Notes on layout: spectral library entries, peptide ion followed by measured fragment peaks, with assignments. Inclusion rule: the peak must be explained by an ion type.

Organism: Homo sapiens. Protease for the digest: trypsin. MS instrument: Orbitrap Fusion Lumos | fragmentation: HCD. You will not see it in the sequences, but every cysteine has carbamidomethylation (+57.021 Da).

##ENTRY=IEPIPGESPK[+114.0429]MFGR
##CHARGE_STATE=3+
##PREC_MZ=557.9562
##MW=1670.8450
|mz|Rel. Int.|annotation|
|:---|:---|:---|
|183.149|3789|int PI-CO|
|211.144|778|int PI|
|215.138|3176|a2+|
|243.134|2210|b2+|
|284.124|613|int PGE|
|371.153|670|int PGES|
|379.209|671|y3+|
|425.224|1938|y6++|
|510.248|813|y4+|
|601.288|762|y10-H2O++|
|610.299|9999|y10++|
|752.381|694|y5+|
|849.438|2707|y6+|
|936.469|1838|y7+|
|1122.542|1113|y9+|
|1219.589|4448|y10+|
END
Confidence: 99%

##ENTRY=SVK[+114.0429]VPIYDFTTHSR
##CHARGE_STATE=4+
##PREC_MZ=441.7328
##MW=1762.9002
|mz|Rel. Int.|annotation|
|:---|:---|:---|
|159.112|9999|a2+|
|175.119|1962|y1+|
|183.148|7085|int PI-CO|
|211.145|4161|int PI|
|342.213|3001|int VK[+114.0429]|
|374.693|3206|y6++|
|399.214|2672|y3+|
|429.249|3673|b3+|
|500.256|5522|y4+|
|513.733|2434|y8++|
|528.314|3098|b4+|
|601.304|8013|y5+|
|748.371|7408|y6+|
|863.400|7188|y7+|
|1026.465|9037|y8+|
END
Confidence: 99%

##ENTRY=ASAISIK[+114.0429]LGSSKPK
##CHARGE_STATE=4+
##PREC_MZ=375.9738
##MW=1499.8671
|mz|Rel. Int.|annotation|
|:---|:---|:---|
|129.102|9999|y1-H2O+|
|130.085|1621|y1-NH3+|
|131.081|5508|a2+|
|147.112|3951|y1+|
|159.076|3000|b2+|
|226.154|2112|y2-H2O+|
|244.166|6727|y2+|
|443.263|2606|int SIK[+114.0429]|
|459.297|1879|y4+|
|479.790|3691|y8++|
|546.323|2574|y5+|
|579.849|3500|y10++|
|603.345|8824|y6+|
|716.434|5482|y7+|
|958.562|2057|y8+|
END
Confidence: 99%